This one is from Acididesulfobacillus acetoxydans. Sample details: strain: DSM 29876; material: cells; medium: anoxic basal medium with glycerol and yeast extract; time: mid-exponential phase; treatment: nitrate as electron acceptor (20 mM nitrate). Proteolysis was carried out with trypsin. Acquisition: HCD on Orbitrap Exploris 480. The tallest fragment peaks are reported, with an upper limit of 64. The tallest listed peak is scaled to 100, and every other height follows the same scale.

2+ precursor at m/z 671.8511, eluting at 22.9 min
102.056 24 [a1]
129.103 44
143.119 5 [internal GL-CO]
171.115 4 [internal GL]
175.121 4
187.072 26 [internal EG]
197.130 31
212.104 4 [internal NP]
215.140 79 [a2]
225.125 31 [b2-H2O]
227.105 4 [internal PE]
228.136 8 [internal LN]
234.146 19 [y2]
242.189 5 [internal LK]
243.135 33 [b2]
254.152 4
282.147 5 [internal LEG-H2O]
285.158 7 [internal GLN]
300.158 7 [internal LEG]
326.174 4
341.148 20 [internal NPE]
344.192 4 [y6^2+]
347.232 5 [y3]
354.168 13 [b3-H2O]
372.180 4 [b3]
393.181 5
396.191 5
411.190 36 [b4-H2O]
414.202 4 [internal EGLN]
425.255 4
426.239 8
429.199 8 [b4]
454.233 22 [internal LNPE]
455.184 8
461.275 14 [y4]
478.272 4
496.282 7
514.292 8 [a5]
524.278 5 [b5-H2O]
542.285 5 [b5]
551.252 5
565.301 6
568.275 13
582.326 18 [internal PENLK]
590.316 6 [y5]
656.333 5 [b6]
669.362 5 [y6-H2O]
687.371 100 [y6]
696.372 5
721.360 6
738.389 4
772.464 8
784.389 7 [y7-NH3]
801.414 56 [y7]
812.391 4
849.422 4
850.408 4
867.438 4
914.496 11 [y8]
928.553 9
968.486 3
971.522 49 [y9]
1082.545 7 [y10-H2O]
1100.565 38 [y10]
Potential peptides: {"ELEGLNPENLKS": 0.99}
Error: +7.5 ppm
Matched intensity: 78%
Backbone bonds with an ion: 9 of 11
Source protein: Peptidase M29 aminopeptidase II (DEACI_1959, A0A8S0W925)
Protein positions: 361-372
Measured neutral mass: 1341.688 Da
Order not fixed by the main ion series: E1-L2, K11-S12